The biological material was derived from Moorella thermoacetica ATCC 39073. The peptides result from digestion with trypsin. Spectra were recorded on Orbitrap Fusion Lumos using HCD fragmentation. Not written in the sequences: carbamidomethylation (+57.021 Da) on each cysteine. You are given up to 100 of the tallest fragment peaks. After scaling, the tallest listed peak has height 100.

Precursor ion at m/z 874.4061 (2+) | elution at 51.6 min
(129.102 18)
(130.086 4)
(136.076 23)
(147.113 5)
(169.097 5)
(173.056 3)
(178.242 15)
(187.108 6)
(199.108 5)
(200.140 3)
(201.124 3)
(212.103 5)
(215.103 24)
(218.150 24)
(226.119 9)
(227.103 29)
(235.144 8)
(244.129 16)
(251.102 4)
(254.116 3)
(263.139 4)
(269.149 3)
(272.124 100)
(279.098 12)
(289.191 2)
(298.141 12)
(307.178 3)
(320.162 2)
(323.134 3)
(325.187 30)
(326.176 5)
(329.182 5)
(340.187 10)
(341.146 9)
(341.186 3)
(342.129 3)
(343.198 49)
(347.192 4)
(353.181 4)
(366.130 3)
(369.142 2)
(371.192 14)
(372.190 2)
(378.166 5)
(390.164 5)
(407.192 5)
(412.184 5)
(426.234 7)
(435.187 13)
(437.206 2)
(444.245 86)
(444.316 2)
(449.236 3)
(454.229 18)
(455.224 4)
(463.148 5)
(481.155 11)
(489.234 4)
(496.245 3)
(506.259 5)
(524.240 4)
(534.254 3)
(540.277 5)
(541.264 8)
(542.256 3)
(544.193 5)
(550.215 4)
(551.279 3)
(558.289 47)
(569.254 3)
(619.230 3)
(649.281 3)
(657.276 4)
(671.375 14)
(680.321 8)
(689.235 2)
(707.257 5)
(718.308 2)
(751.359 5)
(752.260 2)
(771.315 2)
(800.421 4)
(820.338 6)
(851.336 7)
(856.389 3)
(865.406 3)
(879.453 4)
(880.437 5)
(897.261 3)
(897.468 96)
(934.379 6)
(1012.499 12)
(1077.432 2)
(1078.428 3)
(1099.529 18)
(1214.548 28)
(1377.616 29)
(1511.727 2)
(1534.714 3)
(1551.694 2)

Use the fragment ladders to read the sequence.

The precursor ion (m/z 874.4061, charge 2+) has a neutral mass of 1746.798 Da.

y series | from C-terminus | start H2O + H+ (19.018):
y1 147.113: +128.095 = K
y2 218.150: +71.037 = A
y3 347.192: +129.042 = E
y4 444.245: +97.053 = P
y5 558.289: +114.044 = N
y6 671.375: +113.086 = L/I
y7 800.421: +129.046 = E
y8 897.468: +97.047 = P
y9 1012.499: +115.031 = D
y10 1099.529: +87.030 = S
y11 1214.548: +115.019 = D
y12 1377.616: +163.068 = Y
Taking the last y ion from MH+ leaves 370.19 = a gap, not read here

b-ion ladder, read starting at the N-terminus, from a single proton (1.007):
b2 215.103: +214.096 = possibly D + V (order not shown)
b3 272.124: +57.021 = G
b4 371.192: +99.068 = V
b5 534.254: +163.062 = Y
b6 649.281: +115.027 = D
b8 851.336: +202.055 = possibly D + S (order not shown)
b10 1077.432: +226.096 = possibly E + P (order not shown)

From these steps alone: (214.096 Da)GVYDSDPELNPEAK. Each L may be isoleucine.

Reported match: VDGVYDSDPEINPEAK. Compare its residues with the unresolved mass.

Gap 214.096 -> VD (214.095)
The whole peptide comes to 1746.795 Da, against 1746.798 measured.

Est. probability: 0.99
Peaks accounted for:
  129.102 y1-H2O
  130.086 y1-NH3
  136.076 immonium Y
  147.113 y1
  173.056 int(DG)
  187.108 a2
  199.108 int(PE-CO)
  200.140 y2-H2O
  201.124 y2-NH3
  212.103 int(NP)
  215.103 b2
  218.150 y2
  227.103 int(PE)
  235.144 int(VY-CO)
  244.129 a3
  251.102 int(YD-CO)
  254.116 b3-H2O
  263.139 int(VY)
  272.124 b3
  279.098 int(YD)
  298.141 int(PEA)
  320.162 int(GVY)
  323.134 int(NPE-H2O)
  325.187 int(INP)
  329.182 y3-H2O
  340.187 int(PEI)
  341.146 int(NPE)
  342.129 int(DPE)
  343.198 a4
  347.192 y3
  353.181 b4-H2O
  366.130 int(YDS)
  371.192 b4
  378.166 int(VYD)
  412.184 int(NPEA)
  426.234 y4-H2O
  435.187 int(DGVY)
  444.245 y4
  449.236 y8++
  454.229 int(PEIN)
  481.155 int(YDSD)
  506.259 a5
  534.254 b5
  540.277 y5-H2O
  541.264 y5-NH3
  551.279 int(PEINP)
  558.289 y5
  649.281 b6
  671.375 y6
  680.321 int(PEINPE)
  718.308 b7-H2O
  800.421 y7
  851.336 b8
  865.406 precursor-H2O++
  879.453 y8-H2O
  880.437 y8-NH3
  897.468 y8
  1012.499 y9
  1077.432 b10
  1078.428 b10 isotope
  1099.529 y10
  1214.548 y11
  1377.616 y12